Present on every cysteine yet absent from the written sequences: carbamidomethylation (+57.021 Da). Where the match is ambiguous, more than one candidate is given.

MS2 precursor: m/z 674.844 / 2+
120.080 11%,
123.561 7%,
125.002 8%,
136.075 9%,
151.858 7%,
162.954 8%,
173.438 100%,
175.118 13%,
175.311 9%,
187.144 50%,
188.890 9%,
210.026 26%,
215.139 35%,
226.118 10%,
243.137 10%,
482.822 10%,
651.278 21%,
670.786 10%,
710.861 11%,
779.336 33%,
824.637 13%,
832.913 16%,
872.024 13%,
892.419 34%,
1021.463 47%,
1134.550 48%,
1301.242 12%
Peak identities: 175.118: y1 | 651.278: y5 | 779.336: y6 | 892.419: y7 | 1021.463: y8 | 1134.550: y9 | 215.139: b2 | 187.144: a2 | 243.137: int(LE)
Best candidate: TLLELQMESER, very strong
Modifications: none
Molecular formula: C56H97N15O21S
Monoisotopic mass: 1347.6704 Da
Cleavages seen: 6 of 10
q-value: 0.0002
Organism: Mus musculus
Neutral mass: 1347.673 Da

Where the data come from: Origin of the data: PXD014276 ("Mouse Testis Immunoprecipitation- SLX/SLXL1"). The analysed material came from Mus musculus. Sample conditions: material: testis lysate; treatment: SLX/SLXL1 antibody immunoprecipitation. Digest: trypsin. The fragments were produced by HCD.